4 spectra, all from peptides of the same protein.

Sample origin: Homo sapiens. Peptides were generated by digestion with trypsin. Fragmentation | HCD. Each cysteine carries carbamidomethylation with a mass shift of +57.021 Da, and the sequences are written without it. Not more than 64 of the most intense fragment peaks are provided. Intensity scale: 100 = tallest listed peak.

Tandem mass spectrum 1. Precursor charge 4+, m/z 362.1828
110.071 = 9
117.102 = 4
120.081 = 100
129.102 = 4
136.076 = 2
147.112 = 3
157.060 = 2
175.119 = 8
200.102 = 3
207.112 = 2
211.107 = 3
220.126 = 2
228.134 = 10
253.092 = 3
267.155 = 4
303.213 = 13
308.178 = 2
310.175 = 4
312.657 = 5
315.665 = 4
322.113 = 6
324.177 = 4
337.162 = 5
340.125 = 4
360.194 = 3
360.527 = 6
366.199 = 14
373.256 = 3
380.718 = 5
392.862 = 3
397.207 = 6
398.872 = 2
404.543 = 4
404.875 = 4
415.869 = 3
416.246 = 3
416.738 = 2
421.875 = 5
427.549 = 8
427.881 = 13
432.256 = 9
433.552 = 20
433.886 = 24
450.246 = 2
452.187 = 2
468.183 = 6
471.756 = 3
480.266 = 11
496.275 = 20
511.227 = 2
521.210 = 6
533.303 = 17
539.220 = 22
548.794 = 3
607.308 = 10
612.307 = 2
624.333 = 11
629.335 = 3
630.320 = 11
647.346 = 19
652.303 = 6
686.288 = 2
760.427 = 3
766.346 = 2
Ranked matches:
  FSDHGAALNTEKR (0.99)
Explained peaks:
m/z 175.119: y1
m/z 303.213: y2
m/z 432.256: y3
m/z 533.303: y4
m/z 267.155: y4 2+
m/z 647.346: y5
m/z 324.177: y5 2+
m/z 760.427: y6
m/z 380.718: y6 2+
m/z 480.266: y9 2+
m/z 548.794: y10 2+
m/z 366.199: y10 3+
m/z 404.543: y11 3+
m/z 433.552: y12 3+
m/z 686.288: b7
m/z 629.335: y5-H2O
m/z 630.320: y5-NH3
m/z 315.665: y5-NH3 2+
m/z 471.756: y9-NH3 2+
m/z 207.112: a2
m/z 200.102: internal-GAA
m/z 228.134: internal-LN
m/z 253.092: internal-DH
m/z 322.113: internal-SDH-H2O
m/z 337.162: internal-HGAA
m/z 340.125: internal-SDH
m/z 110.071: imm. H
m/z 120.081: imm. F
m/z 404.875: y11 3+ isotope
m/z 433.886: y12 3+ isotope

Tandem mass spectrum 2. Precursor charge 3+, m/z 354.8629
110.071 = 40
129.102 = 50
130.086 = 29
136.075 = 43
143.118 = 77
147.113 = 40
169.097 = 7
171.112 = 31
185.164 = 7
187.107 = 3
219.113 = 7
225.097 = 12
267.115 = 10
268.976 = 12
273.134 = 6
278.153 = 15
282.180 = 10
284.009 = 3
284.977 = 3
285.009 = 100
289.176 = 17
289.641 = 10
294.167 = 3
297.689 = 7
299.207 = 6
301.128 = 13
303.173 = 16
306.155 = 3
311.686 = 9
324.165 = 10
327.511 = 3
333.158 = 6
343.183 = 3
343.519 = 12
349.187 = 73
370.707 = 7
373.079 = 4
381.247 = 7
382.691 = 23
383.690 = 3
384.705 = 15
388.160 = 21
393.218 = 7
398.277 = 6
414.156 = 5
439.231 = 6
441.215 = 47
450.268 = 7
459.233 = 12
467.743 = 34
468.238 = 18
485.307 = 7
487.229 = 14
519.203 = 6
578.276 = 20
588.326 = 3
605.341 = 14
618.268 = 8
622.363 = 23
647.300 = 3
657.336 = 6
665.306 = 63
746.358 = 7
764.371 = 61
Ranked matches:
  KGIVSHYMK (0.99)
Explained peaks:
m/z 147.113: y1
m/z 278.153: y2
m/z 441.215: y3
m/z 578.276: y4
m/z 289.641: y4 2+
m/z 665.306: y5
m/z 333.158: y5 2+
m/z 764.371: y6
m/z 382.691: y6 2+
m/z 439.231: y7 2+
m/z 467.743: y8 2+
m/z 299.207: b3
m/z 398.277: b4
m/z 485.307: b5
m/z 622.363: b6
m/z 311.686: b6 2+
m/z 393.218: b7 2+
m/z 129.102: y1-H2O
m/z 130.086: y1-NH3
m/z 647.300: y5-H2O
m/z 746.358: y6-H2O
m/z 459.233: y8-NH3 2+
m/z 169.097: b2-NH3
m/z 282.180: b3-NH3
m/z 381.247: b4-NH3
m/z 605.341: b6-NH3
m/z 303.173: b6-NH3 2+
m/z 384.705: b7-NH3 2+
m/z 349.187: precursor-NH3 3+
m/z 143.118: internal-GI-CO
m/z 171.112: internal-GI
m/z 187.107: internal-VS
m/z 225.097: internal-SH
m/z 273.134: internal-HY-CO
m/z 301.128: internal-HY
m/z 306.155: internal-VSH-H2O
m/z 324.165: internal-VSH
m/z 388.160: internal-SHY
m/z 487.229: internal-VSHY
m/z 519.203: internal-SHYM
m/z 110.071: imm. H
m/z 136.075: imm. Y

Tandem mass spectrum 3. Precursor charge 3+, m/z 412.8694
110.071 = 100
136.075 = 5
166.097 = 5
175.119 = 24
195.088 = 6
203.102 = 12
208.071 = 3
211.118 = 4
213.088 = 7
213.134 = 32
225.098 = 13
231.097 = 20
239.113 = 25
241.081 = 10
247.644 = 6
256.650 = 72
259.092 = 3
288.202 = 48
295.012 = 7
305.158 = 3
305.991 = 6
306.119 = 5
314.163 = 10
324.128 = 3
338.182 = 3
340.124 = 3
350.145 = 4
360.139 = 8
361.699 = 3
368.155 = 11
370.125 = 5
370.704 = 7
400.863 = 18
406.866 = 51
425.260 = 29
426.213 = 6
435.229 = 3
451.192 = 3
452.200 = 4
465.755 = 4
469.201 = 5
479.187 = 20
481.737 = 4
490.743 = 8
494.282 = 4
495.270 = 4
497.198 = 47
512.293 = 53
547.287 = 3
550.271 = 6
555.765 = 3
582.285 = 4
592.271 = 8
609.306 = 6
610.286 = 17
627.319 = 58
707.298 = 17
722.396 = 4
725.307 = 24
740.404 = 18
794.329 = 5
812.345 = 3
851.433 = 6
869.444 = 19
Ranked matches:
  HTEELDSHLR (0.99)
Explained peaks:
m/z 175.119: y1
m/z 288.202: y2
m/z 425.260: y3
m/z 213.134: y3 2+
m/z 512.293: y4
m/z 256.650: y4 2+
m/z 627.319: y5
m/z 314.163: y5 2+
m/z 740.404: y6
m/z 370.704: y6 2+
m/z 869.444: y7
m/z 435.229: y7 2+
m/z 550.271: y9 2+
m/z 239.113: b2
m/z 368.155: b3
m/z 497.198: b4
m/z 610.286: b5
m/z 725.307: b6
m/z 812.345: b7
m/z 494.282: y4-H2O
m/z 495.270: y4-NH3
m/z 247.644: y4-H2O 2+
m/z 609.306: y5-H2O
m/z 305.158: y5-H2O 2+
m/z 722.396: y6-H2O
m/z 361.699: y6-H2O 2+
m/z 851.433: y7-H2O
m/z 490.743: y8-H2O 2+
m/z 350.145: b3-H2O
m/z 479.187: b4-H2O
m/z 592.271: b5-H2O
m/z 707.298: b6-H2O
m/z 794.329: b7-H2O
m/z 211.118: a2
m/z 469.201: a4
m/z 582.285: a5
m/z 406.866: precursor-H2O 3+
m/z 203.102: internal-TE-CO
m/z 213.088: internal-TE-H2O
m/z 225.098: internal-SH
m/z 231.097: internal-TE
m/z 241.081: internal-EE-H2O
m/z 259.092: internal-EE
m/z 338.182: internal-SHL
m/z 340.124: internal-DSH
m/z 360.139: internal-TEE
m/z 110.071: imm. H

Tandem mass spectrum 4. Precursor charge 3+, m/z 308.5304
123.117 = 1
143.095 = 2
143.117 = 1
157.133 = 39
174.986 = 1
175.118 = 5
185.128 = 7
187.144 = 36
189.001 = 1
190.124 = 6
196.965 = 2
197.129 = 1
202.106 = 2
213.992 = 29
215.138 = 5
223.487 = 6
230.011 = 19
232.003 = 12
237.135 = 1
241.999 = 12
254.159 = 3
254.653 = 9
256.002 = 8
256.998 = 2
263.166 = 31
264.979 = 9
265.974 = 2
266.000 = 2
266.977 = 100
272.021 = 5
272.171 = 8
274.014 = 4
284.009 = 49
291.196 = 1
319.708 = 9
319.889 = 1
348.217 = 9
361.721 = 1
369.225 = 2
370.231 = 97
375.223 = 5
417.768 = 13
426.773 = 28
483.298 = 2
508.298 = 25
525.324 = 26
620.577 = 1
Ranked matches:
  ALTLPRPR (0.99)
Explained peaks:
m/z 175.118: y1
m/z 272.171: y2
m/z 525.324: y4
m/z 263.166: y4 2+
m/z 319.708: y5 2+
m/z 370.231: y6 2+
m/z 426.773: y7 2+
m/z 185.128: b2
m/z 254.159: y2-H2O
m/z 508.298: y4-NH3
m/z 254.653: y4-NH3 2+
m/z 361.721: y6-NH3 2+
m/z 417.768: y7-H2O 2+
m/z 157.133: a2
m/z 187.144: internal-LT-CO
m/z 197.129: internal-LT-H2O
m/z 215.138: internal-LT

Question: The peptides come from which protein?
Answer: Zinc finger protein 462 (ZNF462, Q96JM2).